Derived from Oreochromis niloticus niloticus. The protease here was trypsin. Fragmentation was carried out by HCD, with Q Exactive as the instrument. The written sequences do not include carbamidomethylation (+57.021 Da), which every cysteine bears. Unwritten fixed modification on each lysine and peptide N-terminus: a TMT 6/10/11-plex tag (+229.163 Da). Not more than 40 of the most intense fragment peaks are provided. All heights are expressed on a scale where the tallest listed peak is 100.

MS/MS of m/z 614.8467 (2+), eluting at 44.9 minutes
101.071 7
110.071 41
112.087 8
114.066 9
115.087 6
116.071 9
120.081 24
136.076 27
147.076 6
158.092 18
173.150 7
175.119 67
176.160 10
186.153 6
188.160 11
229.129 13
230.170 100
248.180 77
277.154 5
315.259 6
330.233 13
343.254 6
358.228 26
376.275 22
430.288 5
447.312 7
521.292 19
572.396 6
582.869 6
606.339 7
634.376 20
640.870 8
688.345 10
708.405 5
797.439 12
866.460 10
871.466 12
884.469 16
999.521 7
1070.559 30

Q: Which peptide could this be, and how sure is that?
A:
1. QYLYSVAR, probability 0.99

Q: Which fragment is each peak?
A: [(230.17, "whole tag"), (175.12, "y1"), (136.08, "immonium Y"), (358.23, "b1"), (634.38, "b3"), (521.29, "b2"), (158.09, "y1-17"), (884.47, "b5"), (229.13, "y2-17"), (330.23, "a1"), (871.47, "y7"), (797.44, "b4"), (866.46, "b5-18"), (112.09, "immonium R-17"), (606.34, "p-17^2"), (101.07, "immonium Q"), (708.41, "y6")]

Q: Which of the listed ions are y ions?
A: y1, y6 and y7.

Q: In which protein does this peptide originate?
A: Isovaleryl-CoA dehydrogenase, mitochondrial (IVD, A0A669CVG8), residues 332 to 339.

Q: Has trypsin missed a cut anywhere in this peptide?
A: The peptide contains none.

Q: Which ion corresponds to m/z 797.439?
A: The ion b4 accounts for m/z 797.439: the first 4 residues (QYLY), charge 1+.